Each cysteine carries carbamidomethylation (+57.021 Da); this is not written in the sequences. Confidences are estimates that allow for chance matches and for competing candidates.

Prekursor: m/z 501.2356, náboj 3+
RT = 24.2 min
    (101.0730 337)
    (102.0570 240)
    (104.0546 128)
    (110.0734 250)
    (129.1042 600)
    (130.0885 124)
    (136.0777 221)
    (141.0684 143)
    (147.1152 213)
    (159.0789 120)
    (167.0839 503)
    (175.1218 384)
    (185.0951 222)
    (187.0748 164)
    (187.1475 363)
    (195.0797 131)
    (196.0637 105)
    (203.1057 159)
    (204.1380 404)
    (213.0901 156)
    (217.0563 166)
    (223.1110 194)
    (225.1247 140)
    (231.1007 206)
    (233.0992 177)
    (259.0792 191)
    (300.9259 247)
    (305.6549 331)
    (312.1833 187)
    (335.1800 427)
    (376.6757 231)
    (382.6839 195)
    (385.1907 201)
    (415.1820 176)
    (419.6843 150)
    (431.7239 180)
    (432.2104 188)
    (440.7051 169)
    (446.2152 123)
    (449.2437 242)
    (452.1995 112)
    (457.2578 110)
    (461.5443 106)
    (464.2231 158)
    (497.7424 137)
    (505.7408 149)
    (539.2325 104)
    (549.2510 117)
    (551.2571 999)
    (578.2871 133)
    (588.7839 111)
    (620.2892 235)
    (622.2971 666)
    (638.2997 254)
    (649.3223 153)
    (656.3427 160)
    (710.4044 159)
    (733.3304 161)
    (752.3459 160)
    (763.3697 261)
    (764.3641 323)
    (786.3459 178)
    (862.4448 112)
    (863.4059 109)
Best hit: ADQHSVNQASEMGK (firm)
Modified residues: none
Elemental formula: C59H96N20O24S
Mass error: +14.8 ppm
Share of listed intensity explained: 45%
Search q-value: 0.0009
What each peak is: [(101.07, "Q immonium"), (102.06, "E immonium"), (104.05, "M immonium"), (110.07, "H immonium"), (129.10, "y1-H2O"), (130.09, "y1-NH3"), (147.12, "y1"), (159.08, "a2"), (187.07, "b2"), (204.14, "y2"), (335.18, "y3"), (376.68, "b7 2+"), (440.71, "b8 2+"), (446.22, "y4-H2O"), (452.20, "b4"), (464.22, "y4"), (539.23, "b5"), (551.26, "y5"), (620.29, "b6-H2O"), (622.30, "y6"), (638.30, "b6"), (733.33, "y7-NH3"), (752.35, "b7")]
Probably co-isolated: EM[Oxidation]TEMVNAEHHR (3+, m/z 500.56): y1 175.12, y2 312.18, y3 449.24, y4 578.29, y5 649.32, y6 763.37, y7 862.44

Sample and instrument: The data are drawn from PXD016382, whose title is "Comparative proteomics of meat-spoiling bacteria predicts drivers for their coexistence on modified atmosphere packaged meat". The proteins had been digested by trypsin. Note that the data were acquired on Q Exactive HF-X with HCD fragmentation.